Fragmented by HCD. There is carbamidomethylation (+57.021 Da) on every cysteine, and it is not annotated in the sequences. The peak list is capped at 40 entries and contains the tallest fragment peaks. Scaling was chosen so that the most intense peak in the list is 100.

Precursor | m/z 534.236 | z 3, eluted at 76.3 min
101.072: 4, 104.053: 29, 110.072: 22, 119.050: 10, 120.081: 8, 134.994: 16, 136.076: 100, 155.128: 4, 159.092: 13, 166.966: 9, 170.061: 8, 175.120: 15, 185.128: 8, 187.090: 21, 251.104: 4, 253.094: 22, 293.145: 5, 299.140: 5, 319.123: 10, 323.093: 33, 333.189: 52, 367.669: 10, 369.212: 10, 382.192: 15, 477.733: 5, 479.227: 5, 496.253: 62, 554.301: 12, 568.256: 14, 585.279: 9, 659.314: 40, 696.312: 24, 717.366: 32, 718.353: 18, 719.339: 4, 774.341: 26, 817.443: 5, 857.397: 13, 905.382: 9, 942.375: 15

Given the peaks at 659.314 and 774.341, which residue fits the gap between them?
The distance between the peaks is 115.027, which fits the residue mass of aspartate (D), 115.027.

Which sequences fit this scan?
MIHDAQMDYYGTR, 0.99

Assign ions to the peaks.
101.07 [immonium Q]; 104.05 [immonium M]; 110.07 [immonium H]; 136.08 [immonium Y]; 175.12 [y1]; 253.09 [HD internal]; 333.19 [y3]; 382.19 [b3]; 479.23 [y4-NH3]; 496.25 [y4]; 568.26 [b5]; 659.31 [y5]; 696.31 [b6]; 774.34 [y6]; 905.38 [y7]; 942.38 [b8]

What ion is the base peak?
The peak at m/z 136.076 is the ion immonium Y, which here means the immonium ion of tyrosine.

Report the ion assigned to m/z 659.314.
m/z 659.314 is labelled y5, which refers to the last 5 residues (YYGTR), charge 1+.